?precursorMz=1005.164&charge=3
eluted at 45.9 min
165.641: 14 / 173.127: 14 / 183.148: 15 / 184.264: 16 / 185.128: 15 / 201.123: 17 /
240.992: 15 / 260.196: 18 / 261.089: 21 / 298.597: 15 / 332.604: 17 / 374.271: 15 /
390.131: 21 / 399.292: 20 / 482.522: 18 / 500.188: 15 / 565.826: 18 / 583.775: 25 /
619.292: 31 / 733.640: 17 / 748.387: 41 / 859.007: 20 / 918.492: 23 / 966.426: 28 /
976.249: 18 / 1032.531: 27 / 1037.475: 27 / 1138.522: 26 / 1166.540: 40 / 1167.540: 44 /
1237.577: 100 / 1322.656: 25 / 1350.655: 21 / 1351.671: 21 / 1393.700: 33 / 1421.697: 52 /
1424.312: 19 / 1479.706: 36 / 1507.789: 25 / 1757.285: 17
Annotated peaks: 260.196: y2 | 748.387: y6 | 918.492: y8 | 1032.531: y9 | 1479.706: y13 | 201.123: b2 | 1166.540: b10 | 583.775: b10 2+ | 1237.577: b11 | 619.292: b11 2+ | 1350.655: b12 | 1421.697: b13 | 173.127: a2 | 1393.700: a13 | 185.128: internal-AL | 261.089: internal-ME | 390.131: internal-MEE | 1167.540: b10 13C
Proposed sequence: VTFSDRPYAEALAIGDFQNGIMEEVLK
Probability correct: 90%
Also possible: none found
Intensity explained: 58%; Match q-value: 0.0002; Species: Flavobacterium johnsoniae; Stretches of unproven order: V1-T2, F3-E10, G15-Q18, G20-I21, M22-V25, L26-K27

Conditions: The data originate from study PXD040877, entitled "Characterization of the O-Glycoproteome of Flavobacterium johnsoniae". The analysed material came from Flavobacterium johnsoniae UW101. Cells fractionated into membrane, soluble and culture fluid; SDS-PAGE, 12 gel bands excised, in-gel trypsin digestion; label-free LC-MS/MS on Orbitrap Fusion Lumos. Conditions of this sample: strain: UW101; material: soluble fraction; extract: SDS-PAGE gel bands, trypsin digest. Protein digestion was performed with trypsin. Which instrument? Orbitrap Fusion Lumos.